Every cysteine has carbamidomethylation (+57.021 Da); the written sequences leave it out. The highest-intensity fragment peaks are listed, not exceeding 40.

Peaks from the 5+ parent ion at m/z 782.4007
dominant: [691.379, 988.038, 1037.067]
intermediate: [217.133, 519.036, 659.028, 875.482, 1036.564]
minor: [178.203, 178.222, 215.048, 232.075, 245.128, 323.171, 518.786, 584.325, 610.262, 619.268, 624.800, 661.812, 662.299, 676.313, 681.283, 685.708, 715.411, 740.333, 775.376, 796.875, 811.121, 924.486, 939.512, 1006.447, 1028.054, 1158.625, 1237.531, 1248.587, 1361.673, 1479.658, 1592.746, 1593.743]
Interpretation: ACPSHQPDISSGLELPFPPGAPTLDNIKNICHLRR 90%
Modified residues: only the fixed ones
Monoisotopic mass: 3906.9621 Da
Bonds covered: 10 of 34
Species: Macaca mulatta
Measured neutral mass: 3906.967 Da
Order taken from the database: A1-C2, P3-Q6, P7-I9, S10-G12, L13-E14, P16-F17, G20-A21, P22-R35
Explained peaks: 217.133: int(PF-28), 232.075: b2, 245.128: int(PF), 323.171: int(PPGA), 610.262: b12-18^2, 619.268: b12^2, 659.028: y17^3, 681.283: b6, 691.379: y18^3, 740.333: b14^2, 796.875: b15^2, 875.482: y14^2, 939.512: y16^2, 988.038: y17^2, 1006.447: b9, 1028.054: y18-17^2, 1036.564: y18^2, 1037.067: y18^2 iso1, 1158.625: y20^2, 1237.531: b12, 1479.658: b14, 1592.746: b15, 1593.743: b15 iso1

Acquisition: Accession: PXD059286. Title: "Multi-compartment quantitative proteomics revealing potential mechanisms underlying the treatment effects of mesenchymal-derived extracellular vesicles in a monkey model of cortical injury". Sampled organism(s): Macaca mulatta. Aged female rhesus monkeys received a cortical injury to the hand area of primary motor cortex and were given intravenous vehicle (PBS) or mesenchymal stromal cell-derived extracellular vesicles; brain tissue, CSF and plasma proteomes were profiled over time. These runs are depleted plasma collected 14 days after injury, before the second infusion, from six monkeys. Recorded for this sample: material: depleted plasma; health: cortical injury of primary motor cortex; time: 14 days after injury (before second infusion). The digesting enzyme was trypsin. Acquisition details: instrument Orbitrap Fusion Lumos, fragmentation HCD.